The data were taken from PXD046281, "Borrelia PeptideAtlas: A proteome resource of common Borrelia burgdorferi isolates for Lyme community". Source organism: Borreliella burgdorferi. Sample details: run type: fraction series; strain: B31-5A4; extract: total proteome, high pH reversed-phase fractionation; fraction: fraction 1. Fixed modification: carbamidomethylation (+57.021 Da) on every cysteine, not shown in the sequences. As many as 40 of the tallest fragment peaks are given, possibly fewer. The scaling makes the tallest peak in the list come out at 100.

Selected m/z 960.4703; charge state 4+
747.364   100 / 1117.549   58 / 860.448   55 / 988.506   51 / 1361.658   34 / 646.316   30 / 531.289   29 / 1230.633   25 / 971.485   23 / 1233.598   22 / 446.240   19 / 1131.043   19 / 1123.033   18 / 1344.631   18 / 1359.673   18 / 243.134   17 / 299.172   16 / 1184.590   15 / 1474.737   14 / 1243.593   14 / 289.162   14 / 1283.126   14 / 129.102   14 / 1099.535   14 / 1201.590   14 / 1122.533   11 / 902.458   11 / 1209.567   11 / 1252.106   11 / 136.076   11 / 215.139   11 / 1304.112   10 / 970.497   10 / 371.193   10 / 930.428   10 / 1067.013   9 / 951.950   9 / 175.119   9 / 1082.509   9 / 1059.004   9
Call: no confident match
Measured neutral mass: 3837.852 Da